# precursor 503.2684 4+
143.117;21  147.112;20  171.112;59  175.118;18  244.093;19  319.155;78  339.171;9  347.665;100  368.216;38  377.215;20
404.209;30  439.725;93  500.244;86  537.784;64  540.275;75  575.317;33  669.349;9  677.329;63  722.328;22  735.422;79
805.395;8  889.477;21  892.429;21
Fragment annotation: {"y1 +R": 175.118, "y3 +TT": 377.215, "y4 +Y": 540.275, "y5 +H": 677.329, "y5++": 339.171, "y6 +Q": 805.395, "b4": 500.244, "b5++ +H": 319.155, "b6++ +G": 347.665, "b7++ +L": 404.209, "b8++ +A": 439.725, "b10-H2O++": 537.784, "internal GL-CO": 143.117, "internal GL": 171.112}
Call: RDVEHGLAITLQHYTTR
ID confidence: 0.99
Modifications: none
Molecular formula: C87H140N28O27
Error: +0.1 ppm
Bonds covered: 10 of 16
Measured neutral mass: 2009.044 Da
Residues the ladder does not order: R1-E4, I9-L11

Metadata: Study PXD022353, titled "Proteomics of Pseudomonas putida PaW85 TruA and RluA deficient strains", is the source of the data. Sample from Pseudomonas putida KT2440. The protease here was trypsin. Data were collected on LTQ Orbitrap XL.